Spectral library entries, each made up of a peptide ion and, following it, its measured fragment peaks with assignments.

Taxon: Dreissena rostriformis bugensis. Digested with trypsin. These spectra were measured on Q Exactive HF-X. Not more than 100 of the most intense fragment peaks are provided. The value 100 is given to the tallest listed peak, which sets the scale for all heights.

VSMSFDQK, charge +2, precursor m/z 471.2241
101.071 7 imm(Q)
102.055 5
104.053 19 imm(M)
110.072 23
120.081 22 imm(F)
128.107 5
129.102 61 y1-H2O
130.087 18 y1-NH3
136.076 23
141.102 5
143.081 6
143.118 16
147.113 40 y1
155.081 4
155.118 5
156.077 7
157.134 11
159.091 9
159.113 18 a2
171.113 35
171.149 8
173.092 5
173.129 62
175.119 14
182.128 4
183.113 14
185.129 8
185.165 27
187.087 5
187.108 15 b2
191.085 7
197.128 7
199.180 8
200.140 25
201.123 10
204.134 8
207.113 5
209.091 10
213.160 22
215.138 5
217.136 4
218.150 4
219.080 8
226.119 12
227.103 4
228.134 6
230.150 4
234.145 15
235.108 6
240.134 6
242.150 6
243.145 5
244.165 8
248.161 20
257.160 8 y2-H2O
258.145 17 y2-NH3
275.172 14 y2
284.198 5
300.168 4
312.229 4
315.204 4
318.144 5 b3
321.177 32
325.189 8
328.162 5
350.135 7
361.244 6
390.199 8 y3
430.226 4
465.876 4
480.247 5
484.241 16
489.251 5
531.289 22
537.268 6 y4
585.290 21
586.290 32
624.299 18 y5
627.311 4
630.356 14
638.312 5
639.320 8
656.322 25
657.327 49
663.312 5
713.355 7
714.336 5
729.428 15
730.423 5
743.421 5
755.341 12 y6
769.404 5
770.415 21
771.405 6
809.422 13
826.430 17
827.433 100
842.365 19 y7
843.384 16
906.492 6
Confidence in the match: very strong, 99%